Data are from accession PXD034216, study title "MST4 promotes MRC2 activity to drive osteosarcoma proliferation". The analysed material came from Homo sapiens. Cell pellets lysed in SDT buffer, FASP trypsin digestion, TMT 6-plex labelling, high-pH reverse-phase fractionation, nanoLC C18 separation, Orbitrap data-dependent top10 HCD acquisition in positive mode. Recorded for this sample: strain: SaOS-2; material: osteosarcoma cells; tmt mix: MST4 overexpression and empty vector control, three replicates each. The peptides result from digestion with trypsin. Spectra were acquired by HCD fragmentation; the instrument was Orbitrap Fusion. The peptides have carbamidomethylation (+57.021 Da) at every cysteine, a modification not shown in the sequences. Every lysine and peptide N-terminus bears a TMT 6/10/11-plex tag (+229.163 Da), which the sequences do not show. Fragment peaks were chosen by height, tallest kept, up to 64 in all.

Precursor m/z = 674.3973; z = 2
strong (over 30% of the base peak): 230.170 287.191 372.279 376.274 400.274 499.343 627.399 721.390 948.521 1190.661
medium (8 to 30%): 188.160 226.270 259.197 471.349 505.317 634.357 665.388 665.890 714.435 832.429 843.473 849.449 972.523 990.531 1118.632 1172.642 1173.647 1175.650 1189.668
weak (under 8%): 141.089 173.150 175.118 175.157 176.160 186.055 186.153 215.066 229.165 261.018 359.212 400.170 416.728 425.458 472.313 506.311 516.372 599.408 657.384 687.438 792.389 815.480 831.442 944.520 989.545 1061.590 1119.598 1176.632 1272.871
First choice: GIVQSEEK, 99%
Intensity explained: 69% | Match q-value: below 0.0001 | Source protein: Exocyst complex component 4 (EXOC4, Q96A65) | Location: 625-632 | Order not fixed by the main ion series: none
Fragment matches: 230.17 is intact tag | 400.27 is b2 | 499.34 is b3 | 372.28 is a2 | 287.19 is b1 | 627.40 is b4 | 721.39 is y4 | 376.27 is y1 | 948.52 is y6 | 849.45 is y5 | 505.32 is y2 | 843.47 is b6 | 714.44 is b5 | 634.36 is y3 | 972.52 is b7 | 665.89 is precursor-NH3(2+) | 471.35 is a3 | 832.43 is y5-NH3 | 665.39 is precursor-H2O(2+) | 259.20 is a1 | 1061.59 is y7 | 815.48 is a6 | 599.41 is a4 | 831.44 is y5-H2O | 944.52 is a7